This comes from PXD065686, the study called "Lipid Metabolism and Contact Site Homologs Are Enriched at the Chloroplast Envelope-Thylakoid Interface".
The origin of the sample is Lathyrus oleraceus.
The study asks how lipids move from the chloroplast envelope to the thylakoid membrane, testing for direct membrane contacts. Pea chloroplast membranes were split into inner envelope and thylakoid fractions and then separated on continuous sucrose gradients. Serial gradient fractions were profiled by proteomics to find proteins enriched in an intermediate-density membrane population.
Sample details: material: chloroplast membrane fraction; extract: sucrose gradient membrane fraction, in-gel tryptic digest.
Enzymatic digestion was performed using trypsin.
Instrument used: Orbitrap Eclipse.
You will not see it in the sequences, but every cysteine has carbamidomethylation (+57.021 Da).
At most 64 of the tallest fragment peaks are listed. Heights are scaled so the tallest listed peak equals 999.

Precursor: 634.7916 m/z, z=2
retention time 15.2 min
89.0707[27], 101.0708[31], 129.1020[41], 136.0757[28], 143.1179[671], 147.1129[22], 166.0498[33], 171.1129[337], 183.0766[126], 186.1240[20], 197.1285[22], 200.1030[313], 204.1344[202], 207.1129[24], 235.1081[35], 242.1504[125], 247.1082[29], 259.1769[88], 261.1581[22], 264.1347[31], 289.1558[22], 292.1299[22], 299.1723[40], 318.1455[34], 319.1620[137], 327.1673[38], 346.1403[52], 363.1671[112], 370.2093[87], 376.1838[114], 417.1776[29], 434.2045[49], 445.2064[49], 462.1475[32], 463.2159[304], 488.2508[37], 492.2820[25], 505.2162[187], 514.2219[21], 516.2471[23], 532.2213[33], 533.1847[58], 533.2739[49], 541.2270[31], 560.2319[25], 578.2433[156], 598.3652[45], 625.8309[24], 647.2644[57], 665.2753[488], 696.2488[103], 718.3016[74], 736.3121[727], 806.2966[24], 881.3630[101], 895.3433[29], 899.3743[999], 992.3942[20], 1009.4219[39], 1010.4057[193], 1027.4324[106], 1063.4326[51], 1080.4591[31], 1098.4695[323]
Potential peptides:
1. AVAQYASDSGN[+0.9840]GK [99%]
Elemental formula: C52H81N15O22 | Precursor mass error: +0.5 ppm | Explained intensity: 86% | Species: Pisum sativum | Observed mass: 1267.569 Da | Residues whose order the peaks leave open: A1-V2
Matched peaks: 147.1129 is y1, 204.1344 is y2, 319.1620 is y3, 376.1838 is y4, 463.2159 is y5, 578.2433 is y6, 665.2753 is y7, 736.3121 is y8, 899.3743 is y9, 1027.4324 is y10, 514.2219 is y10^2+, 1098.4695 is y11, 171.1129 is b2, 242.1504 is b3, 370.2093 is b4, 533.2739 is b5, 129.1020 is y1-H2O, 186.1240 is y2-H2O, 445.2064 is y5-H2O, 560.2319 is y6-H2O, 647.2644 is y7-H2O, 718.3016 is y8-H2O, 881.3630 is y9-H2O, 1009.4219 is y10-H2O, 1010.4057 is y10-NH3, 505.2162 is y10-H2O^2+, 1080.4591 is y11-H2O, 541.2270 is y11-NH3^2+, 516.2471 is b5-NH3, 143.1179 is a2, 200.1030 is internal-AQ, 207.1129 is internal-YA-CO, 235.1081 is internal-YA, 264.1347 is internal-QY-CO, 292.1299 is internal-QY, 299.1723 is internal-VAQ, 363.1671 is internal-AQY, 434.2045 is internal-AQYA, 101.0708 is Imm-Q, 136.0757 is Imm-Y